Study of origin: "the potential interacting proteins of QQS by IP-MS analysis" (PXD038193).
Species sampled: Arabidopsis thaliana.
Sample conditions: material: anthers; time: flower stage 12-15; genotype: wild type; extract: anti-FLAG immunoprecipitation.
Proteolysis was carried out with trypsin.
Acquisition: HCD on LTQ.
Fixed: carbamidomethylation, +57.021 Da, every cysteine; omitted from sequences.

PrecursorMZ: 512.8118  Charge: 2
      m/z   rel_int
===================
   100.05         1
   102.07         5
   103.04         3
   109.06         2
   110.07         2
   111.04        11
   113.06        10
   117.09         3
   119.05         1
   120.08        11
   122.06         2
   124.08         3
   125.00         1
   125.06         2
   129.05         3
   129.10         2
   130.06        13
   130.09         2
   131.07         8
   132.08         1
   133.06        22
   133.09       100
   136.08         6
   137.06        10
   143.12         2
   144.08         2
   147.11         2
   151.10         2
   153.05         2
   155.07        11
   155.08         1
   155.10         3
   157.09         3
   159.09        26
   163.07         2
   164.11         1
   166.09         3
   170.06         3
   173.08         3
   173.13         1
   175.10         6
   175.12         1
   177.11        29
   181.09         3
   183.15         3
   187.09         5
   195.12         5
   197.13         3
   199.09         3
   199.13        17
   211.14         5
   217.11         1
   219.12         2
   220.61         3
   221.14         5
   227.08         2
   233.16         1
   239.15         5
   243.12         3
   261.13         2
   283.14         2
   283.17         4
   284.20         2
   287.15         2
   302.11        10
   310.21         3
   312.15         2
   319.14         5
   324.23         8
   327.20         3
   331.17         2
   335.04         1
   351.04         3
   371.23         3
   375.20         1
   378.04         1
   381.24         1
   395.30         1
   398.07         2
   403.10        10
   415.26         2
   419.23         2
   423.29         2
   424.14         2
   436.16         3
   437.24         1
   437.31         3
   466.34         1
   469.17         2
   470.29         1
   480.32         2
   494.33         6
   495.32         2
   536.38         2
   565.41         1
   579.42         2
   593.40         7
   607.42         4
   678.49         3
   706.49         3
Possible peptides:
  VPLILGIWGG (strong)
Modified residues: none | Molecular formula: C51H81N11O11 | Calculated mass: 1023.6117 Da | Mass error: -2.6 ppm | Precursor neutral mass: 1023.609 Da | Order not shown by the fragments: V1-P2
Marked peaks: 159.09 [imm(W)], 133.06 [y2+], 593.40 [b6+], 319.14 [y3+], 310.21 [b3+], 678.49 [a7+], 197.13 [b2+], 706.49 [b7+], 423.29 [b4+], 536.38 [b5+], 395.30 [a4+], 565.41 [a6+]